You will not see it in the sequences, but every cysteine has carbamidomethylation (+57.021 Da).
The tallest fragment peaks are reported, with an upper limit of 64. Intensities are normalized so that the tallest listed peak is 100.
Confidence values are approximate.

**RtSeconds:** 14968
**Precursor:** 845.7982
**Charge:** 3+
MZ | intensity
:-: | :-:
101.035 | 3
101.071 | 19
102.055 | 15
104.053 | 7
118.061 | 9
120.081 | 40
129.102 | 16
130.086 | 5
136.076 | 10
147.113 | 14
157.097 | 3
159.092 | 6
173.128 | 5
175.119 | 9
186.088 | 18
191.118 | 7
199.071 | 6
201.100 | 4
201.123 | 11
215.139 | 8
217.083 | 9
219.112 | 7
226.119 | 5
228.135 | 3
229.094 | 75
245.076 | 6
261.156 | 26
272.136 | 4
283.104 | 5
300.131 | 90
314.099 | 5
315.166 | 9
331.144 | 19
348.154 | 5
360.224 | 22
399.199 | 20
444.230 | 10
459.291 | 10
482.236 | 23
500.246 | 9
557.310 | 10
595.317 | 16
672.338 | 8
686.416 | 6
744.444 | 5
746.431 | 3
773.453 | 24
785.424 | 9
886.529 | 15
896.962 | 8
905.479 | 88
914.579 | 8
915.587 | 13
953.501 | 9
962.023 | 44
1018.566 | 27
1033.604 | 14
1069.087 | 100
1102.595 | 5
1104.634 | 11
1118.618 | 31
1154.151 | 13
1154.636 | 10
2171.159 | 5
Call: (+43.01)-GQAVTLLPFFTSLTGGSLEELRR
Estimated probability: 0.90
Other possibilities: none close
Molecular formula: C113H183N31O35 | Precursor mass error: +9.3 ppm | From protein: DNA-dependent protein kinase catalytic subunit (PRKDC, P78527) | Position in protein: 1690-1712 | Organism: Homo sapiens
What each peak is:
mz,ion
175.12,y1 +R
905.48,y16(2+)
962.02,y17(2+) +L
1018.57,y18(2+) +L
1069.09,y19(2+) +T
1118.62,y20(2+) +V
1154.15,y21(2+) +A
101.04,b1 +(+43.01)-G
229.09,b2 +Q
300.13,b3 +A
399.20,b4 +V
500.25,b5 +T
896.96,y16-NH3(2+)
283.10,b3-NH3
482.24,b5-H2O
595.32,b6-H2O
201.10,a2
272.14,a3
173.13,internal VT-CO
201.12,internal VT
215.14,internal TL
315.17,internal GGSL
101.07,immonium Q
102.06,immonium E
120.08,immonium F
Likely interfering peptide: MAQLLDLSVDESEAFLSNLVVNK [z=3] - y1 147.11, y2 261.16, b3 331.14, y3 360.22, b4 444.23, y4 459.29, b5 557.31, b6 672.34, y7 773.45, b7 785.42, y9 1033.60

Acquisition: Material from Homo sapiens was analysed. Conditions of this sample: material: cell line; strain: TOV112D. enzyme=trypsin. Fragmentation technique: HCD.